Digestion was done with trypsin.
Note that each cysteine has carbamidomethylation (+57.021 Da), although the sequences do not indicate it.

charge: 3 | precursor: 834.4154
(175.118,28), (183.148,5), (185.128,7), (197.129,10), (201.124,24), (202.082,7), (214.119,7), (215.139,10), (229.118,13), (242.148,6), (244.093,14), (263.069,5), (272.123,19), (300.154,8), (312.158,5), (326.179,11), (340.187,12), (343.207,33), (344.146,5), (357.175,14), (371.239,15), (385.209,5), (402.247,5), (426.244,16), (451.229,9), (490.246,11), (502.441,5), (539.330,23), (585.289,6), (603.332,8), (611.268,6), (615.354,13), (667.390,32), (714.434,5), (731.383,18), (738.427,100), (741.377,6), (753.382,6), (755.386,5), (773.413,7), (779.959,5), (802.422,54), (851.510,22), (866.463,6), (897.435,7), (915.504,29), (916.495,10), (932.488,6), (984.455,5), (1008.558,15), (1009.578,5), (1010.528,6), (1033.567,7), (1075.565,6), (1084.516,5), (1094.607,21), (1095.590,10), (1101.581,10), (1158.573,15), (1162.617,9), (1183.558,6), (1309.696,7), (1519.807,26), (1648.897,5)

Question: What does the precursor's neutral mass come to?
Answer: Taking the proton mass 1.00728 off the m/z and then multiplying by 3 gives 2500.224 Da.

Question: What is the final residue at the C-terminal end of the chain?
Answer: R (arginine).

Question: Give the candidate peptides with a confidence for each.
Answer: GVDLDQLLDM[+15.9949]NLDQIAQLM[+15.9949]PAR, probability 0.99

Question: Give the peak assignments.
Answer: y1 175.118 | b3 272.123 | y3-NH3 326.179 | y3 343.207 | int(DLD) 344.146 | int(LDQ) 357.175 | b4 385.209 | y4-CH4SO 426.244 | y4 490.246 | y5-CH4SO 539.330 | y5 603.332 | b6-NH3 611.268 | y6-CH4SO 667.390 | y6 731.383 | y7-CH4SO 738.427 | b7 741.377 | y7 802.422 | y8-CH4SO 851.510 | y8 915.504

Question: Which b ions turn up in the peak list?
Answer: b3, b4 and b7.